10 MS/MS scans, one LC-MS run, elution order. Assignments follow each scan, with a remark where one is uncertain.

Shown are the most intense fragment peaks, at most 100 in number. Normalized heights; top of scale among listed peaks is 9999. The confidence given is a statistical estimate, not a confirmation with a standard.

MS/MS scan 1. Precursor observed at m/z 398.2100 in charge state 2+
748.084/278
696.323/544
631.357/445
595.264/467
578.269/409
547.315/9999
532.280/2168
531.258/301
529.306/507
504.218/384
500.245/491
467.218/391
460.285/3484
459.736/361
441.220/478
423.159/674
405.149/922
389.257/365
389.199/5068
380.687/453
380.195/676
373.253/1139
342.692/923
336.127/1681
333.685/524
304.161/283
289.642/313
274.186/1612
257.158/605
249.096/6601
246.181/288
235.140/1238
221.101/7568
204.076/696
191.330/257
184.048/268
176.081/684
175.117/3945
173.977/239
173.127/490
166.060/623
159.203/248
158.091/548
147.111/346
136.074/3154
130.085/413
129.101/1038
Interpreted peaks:
175.12 → y_1
460.29 → y_4
547.32 → y_5
342.69 → y_6++
249.10 → b_2
336.13 → b_3
158.09 → y_1-NH3
529.31 → y_5-H2O
333.69 → y_6-H2O++
221.10 → a_2
389.20 → parent-H2O++
Likeliest peptide: (pyro)-QHSALTR
Confidence in the match: 98%

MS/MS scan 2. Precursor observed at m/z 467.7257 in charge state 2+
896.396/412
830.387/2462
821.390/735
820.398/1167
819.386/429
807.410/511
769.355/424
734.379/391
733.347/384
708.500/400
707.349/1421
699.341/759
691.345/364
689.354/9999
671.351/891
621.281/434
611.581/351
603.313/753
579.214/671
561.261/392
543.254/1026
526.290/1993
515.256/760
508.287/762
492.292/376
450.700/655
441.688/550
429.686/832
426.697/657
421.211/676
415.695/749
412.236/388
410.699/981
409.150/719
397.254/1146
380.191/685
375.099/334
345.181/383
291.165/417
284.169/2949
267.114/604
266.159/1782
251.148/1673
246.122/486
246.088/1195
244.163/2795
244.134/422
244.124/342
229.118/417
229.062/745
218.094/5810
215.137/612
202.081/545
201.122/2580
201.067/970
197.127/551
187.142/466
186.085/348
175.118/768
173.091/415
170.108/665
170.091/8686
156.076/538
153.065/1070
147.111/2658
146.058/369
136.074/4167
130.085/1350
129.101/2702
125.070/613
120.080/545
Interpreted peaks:
147.11 → y_1
284.17 → y_2
397.25 → y_3
526.29 → y_4
689.35 → y_5
345.18 → y_5++
820.40 → y_6
410.70 → y_6++
246.09 → b_2
409.15 → b_3
129.10 → y_1-H2O
130.09 → y_1-NH3
266.16 → y_2-H2O
508.29 → y_4-H2O
671.35 → y_5-H2O
229.06 → b_2-NH3
218.09 → a_2
251.15 → internal-LH
380.19 → internal-ELH
543.25 → internal-YELH
136.07 → imm. Y
Likeliest peptide: NMYELHK
Confidence in the match: 99%

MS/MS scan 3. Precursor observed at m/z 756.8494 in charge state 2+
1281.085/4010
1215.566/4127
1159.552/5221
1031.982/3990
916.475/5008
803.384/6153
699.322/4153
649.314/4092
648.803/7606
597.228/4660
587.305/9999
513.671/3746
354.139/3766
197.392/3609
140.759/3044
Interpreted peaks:
587.31 → y_5
803.38 → y_7
916.48 → y_8
1159.55 → y_10
648.80 → y_11++
354.14 → b_3
597.23 → b_5
699.32 → y_6-NH3
Likeliest peptide: DTHDQLSEPSEVR
Confidence in the match: 90%

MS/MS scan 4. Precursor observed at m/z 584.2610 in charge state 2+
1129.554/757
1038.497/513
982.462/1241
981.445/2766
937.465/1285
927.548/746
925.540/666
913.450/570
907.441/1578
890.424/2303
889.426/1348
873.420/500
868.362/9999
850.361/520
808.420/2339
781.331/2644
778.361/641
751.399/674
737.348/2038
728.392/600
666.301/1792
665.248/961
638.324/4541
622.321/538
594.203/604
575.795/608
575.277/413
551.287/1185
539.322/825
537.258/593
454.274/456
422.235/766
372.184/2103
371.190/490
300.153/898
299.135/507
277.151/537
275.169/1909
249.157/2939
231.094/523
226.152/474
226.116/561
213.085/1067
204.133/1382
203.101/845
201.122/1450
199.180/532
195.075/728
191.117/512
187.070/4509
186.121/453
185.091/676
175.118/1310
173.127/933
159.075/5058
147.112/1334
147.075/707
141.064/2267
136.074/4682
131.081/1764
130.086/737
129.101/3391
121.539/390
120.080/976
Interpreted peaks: -
Likeliest peptide: none found

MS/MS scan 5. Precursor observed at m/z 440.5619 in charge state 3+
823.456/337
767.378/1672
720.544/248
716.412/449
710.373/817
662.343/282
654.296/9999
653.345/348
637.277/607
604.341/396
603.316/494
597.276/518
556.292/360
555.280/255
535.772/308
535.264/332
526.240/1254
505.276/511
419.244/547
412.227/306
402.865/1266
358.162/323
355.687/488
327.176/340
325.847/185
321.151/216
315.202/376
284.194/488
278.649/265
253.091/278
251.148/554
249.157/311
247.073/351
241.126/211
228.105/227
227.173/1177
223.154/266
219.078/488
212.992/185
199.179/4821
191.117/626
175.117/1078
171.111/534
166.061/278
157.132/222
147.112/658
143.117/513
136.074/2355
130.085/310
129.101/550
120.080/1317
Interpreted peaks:
175.12 → y_1
419.24 → y_3
556.29 → y_4
278.65 → y_4++
653.35 → y_5
327.18 → y_5++
710.37 → y_6
355.69 → y_6++
823.46 → y_7
412.23 → y_7++
535.26 → y_9++
402.87 → y_10+++
251.15 → b_2
223.15 → a_2
Likeliest peptide: LHDMLGPHMLR
Confidence in the match: 90%

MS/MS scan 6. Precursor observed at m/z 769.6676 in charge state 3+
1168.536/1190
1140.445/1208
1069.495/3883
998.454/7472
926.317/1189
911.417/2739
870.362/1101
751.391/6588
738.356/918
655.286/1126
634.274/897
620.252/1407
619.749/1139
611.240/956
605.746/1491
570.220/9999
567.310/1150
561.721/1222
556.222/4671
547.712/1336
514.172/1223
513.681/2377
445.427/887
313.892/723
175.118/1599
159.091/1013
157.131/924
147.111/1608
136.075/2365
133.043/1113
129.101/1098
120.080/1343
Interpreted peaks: -
Likeliest peptide: none found

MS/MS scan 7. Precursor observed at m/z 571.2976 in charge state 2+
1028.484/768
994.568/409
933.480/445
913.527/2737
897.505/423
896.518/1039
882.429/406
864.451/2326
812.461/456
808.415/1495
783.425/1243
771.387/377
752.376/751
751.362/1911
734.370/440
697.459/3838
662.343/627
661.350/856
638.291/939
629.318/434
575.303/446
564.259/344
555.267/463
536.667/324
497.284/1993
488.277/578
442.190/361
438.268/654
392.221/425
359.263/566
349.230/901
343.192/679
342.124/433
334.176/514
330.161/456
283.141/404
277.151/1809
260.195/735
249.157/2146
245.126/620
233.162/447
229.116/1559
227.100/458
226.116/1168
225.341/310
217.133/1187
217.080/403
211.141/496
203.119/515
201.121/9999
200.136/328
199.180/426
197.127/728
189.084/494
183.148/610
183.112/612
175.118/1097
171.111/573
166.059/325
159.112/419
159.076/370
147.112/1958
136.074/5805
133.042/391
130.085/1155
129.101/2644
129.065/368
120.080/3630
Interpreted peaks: -
Likeliest peptide: unidentified

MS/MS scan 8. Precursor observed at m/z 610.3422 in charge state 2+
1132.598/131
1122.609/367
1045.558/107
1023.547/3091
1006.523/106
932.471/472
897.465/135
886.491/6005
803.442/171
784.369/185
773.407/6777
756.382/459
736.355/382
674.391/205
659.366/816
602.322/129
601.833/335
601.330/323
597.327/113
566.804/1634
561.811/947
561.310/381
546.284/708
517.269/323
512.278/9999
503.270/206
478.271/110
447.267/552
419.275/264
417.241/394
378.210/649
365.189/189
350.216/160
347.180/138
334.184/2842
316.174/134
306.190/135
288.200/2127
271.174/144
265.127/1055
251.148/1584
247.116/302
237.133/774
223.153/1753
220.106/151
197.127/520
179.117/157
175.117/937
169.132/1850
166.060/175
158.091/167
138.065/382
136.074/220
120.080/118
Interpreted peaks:
175.12 → y_1
288.20 → y_2
561.31 → y_4
674.39 → y_5
546.28 → b_5
659.37 → b_6
932.47 → b_8
1045.56 → b_9
158.09 → y_1-NH3
271.17 → y_2-NH3
601.33 → parent-H2O++
601.83 → parent-NH3++
Likeliest peptide: HGITHIIC(cam)IR
Confidence in the match: 90%

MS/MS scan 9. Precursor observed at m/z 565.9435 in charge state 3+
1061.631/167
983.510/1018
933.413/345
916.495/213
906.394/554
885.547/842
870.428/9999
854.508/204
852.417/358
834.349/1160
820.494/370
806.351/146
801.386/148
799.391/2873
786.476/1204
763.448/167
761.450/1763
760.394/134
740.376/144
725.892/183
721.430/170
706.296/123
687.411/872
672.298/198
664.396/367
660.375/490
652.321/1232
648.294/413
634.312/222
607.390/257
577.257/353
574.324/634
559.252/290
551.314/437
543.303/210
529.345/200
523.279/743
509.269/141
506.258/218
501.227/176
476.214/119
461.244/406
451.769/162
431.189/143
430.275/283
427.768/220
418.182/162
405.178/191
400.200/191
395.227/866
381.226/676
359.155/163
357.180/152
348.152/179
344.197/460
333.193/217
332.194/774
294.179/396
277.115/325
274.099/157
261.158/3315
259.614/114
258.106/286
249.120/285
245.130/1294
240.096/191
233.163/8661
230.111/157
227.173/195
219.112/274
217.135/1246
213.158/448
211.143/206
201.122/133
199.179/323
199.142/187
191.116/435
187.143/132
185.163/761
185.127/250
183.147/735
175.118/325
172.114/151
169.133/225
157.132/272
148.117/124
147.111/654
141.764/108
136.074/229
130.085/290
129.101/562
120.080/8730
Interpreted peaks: -
Likeliest peptide: none found

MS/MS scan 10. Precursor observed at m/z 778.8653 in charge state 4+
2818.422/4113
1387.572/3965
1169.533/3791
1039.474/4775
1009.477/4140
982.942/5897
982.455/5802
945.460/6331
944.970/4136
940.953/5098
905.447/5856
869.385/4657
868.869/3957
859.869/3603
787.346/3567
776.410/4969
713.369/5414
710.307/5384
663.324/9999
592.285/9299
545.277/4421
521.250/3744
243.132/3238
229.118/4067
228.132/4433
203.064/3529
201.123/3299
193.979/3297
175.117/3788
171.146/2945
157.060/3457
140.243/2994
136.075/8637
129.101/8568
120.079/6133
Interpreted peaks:
175.12 → y_1
521.25 → y_4
592.29 → y_5
663.32 → y_6
776.41 → y_7
905.45 → y_8
710.31 → b_12++
787.35 → b_14++
868.87 → b_15++
982.46 → b_17++
859.87 → b_15-H2O++
228.13 → internal-IN
243.13 → internal-EL
136.08 → imm. Y
Likeliest peptide: KYIHC(cam)SSPDTTEPGYINIMELAASVC(cam)R
Confidence in the match: 90%

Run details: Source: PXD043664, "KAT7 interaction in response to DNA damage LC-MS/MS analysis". Organism: Homo sapiens. Sample conditions: strain: HCT116; material: cells, KAT7 immunoprecipitate; extract: anti-KAT7 immunoprecipitation. Enzyme used for proteolysis: trypsin. Instrument: Orbitrap Exploris 480, HCD.